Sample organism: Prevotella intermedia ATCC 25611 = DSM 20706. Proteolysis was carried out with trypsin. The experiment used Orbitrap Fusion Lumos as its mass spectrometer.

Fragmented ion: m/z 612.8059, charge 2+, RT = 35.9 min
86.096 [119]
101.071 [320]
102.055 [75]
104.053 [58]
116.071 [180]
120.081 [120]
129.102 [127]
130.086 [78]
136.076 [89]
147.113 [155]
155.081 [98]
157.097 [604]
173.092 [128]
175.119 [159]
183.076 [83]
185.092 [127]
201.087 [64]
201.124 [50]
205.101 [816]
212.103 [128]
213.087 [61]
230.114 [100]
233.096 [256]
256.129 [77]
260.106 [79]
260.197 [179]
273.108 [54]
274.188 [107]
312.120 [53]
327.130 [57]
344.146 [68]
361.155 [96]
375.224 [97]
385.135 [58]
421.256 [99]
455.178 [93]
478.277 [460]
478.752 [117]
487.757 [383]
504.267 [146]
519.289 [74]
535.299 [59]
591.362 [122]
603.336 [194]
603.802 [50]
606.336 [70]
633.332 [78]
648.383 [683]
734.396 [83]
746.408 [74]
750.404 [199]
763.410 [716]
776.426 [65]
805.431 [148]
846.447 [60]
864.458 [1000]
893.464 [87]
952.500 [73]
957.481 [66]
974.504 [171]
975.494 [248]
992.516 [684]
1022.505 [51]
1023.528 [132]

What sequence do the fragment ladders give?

The uncharged mass of the precursor at m/z 612.8059 (2+) is 1223.597 Da.

The y-ion series, read from the C-terminus, with a start of 19.018 (water plus a proton):
y1 175.119: +156.101 = R
y2 274.188: +99.069 = V
y3 421.256: +147.068 = F
y4 478.277: +57.021 = G
y5 591.362: +113.085 = L/I
y6 648.383: +57.021 = G
y7 763.410: +115.027 = a gap consistent with D
y8 864.458: +101.048 = T
y9 992.516: +128.058 = Q
Subtract the last y ion from the whole peptide (MH+): 232.09 = a gap that could be M + T

b series (read from the N-terminus; start 1.007, a proton):
b2 233.096: +232.089 = a gap that could be M + T
b3 361.155: +128.059 = Q

These singly charged ions give only part of the sequence: {232.089}QT{115.027}GLGFVR. L stands for leucine or isoleucine, which have the same mass.

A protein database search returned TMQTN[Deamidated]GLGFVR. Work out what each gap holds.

232.089: TM, 232.088 by calculation
115.027: N[Deamidated], 115.027 by calculation
Its calculated mass is 1223.597 Da, and the precursor gives 1223.597.

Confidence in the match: high, 99%
Marked peaks:
* 86.096 = immonium L/I
* 101.071 = immonium Q
* 104.053 = immonium M
* 120.081 = immonium F
* 175.119 = y1
* 205.101 = a2
* 212.103 = QT-H2O internal
* 230.114 = QT internal
* 233.096 = b2
* 260.106 = MQ internal
* 274.188 = y2
* 361.155 = b3
* 421.256 = y3
* 478.277 = y4
* 487.757 = y9-H2O 2+
* 591.362 = y5
* 603.802 = precursor-H2O 2+
* 648.383 = y6
* 763.410 = y7
* 846.447 = y8-H2O
* 864.458 = y8
* 974.504 = y9-H2O
* 975.494 = y9-NH3
* 992.516 = y9